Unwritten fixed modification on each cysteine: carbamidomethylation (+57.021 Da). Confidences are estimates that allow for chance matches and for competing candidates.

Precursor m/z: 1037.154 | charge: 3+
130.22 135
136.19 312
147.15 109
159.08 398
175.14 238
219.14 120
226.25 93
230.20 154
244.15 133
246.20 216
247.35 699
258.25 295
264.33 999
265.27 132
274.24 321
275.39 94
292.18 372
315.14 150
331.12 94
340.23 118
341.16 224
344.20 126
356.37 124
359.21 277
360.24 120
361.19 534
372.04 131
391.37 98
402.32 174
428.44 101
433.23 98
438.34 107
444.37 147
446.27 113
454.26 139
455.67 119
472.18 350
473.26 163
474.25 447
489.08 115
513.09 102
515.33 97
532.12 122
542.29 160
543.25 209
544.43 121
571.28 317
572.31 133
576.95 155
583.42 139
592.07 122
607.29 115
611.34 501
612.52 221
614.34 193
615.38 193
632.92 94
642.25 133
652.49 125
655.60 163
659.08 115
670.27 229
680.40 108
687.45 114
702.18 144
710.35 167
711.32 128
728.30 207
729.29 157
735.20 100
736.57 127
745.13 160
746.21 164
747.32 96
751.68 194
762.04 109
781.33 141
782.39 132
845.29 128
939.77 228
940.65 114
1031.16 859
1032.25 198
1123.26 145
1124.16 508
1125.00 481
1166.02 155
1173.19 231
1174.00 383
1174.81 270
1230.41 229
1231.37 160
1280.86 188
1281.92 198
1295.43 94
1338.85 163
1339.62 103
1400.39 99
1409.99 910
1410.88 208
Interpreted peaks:
Y immonium 136.19
W immonium 159.08
y1 175.14
b2 292.18
y2-NH3 344.20
y2 361.19
y6 2+ 391.37
y3 474.25
y4 611.34
y4 13C 612.52
y11 2+ 670.27
y5 710.35
y6 781.33
prec-H2O 3+ 1031.16
y19 2+ 1174.00
y11 1339.62
y23 2+ 1409.99
Possible sequences:
  QYPCTLVGTWNTWYGEQDQ[Deamidated]AVHLWR [40%]
  QYPCTLVGTWNTWYGEQDQAVHLWR isolated at M+1 [40%]
  QYPCTLVGTWNTWYGEQ[Deamidated]DQAVHLWR [10%]

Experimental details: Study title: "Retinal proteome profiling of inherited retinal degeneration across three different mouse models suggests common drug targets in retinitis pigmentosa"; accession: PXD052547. The sample was prepared from Mus musculus. The study profiles the retinal proteome of three inherited retinal degeneration mouse models (rd10, RhoP23H/WT and Rpe65 knockout) against age- and sex-matched wild-type mice to find shared disease pathways and drug targets in retinitis pigmentosa. Cohorts were raised at two institutions and measured in three facilities with data-dependent or data-independent acquisition. The runs here are P23H heterozygous retinas from one data-dependent acquisition cohort. The sample: material: retina; genotype: RhoP23H/WT heterozygous; health: retinitis pigmentosa model (autosomal dominant). Peptides were produced with trypsin as the protease. Data were collected with HCD fragmentation on Orbitrap Fusion Lumos. Fragment tolerance: 0.5 m/z.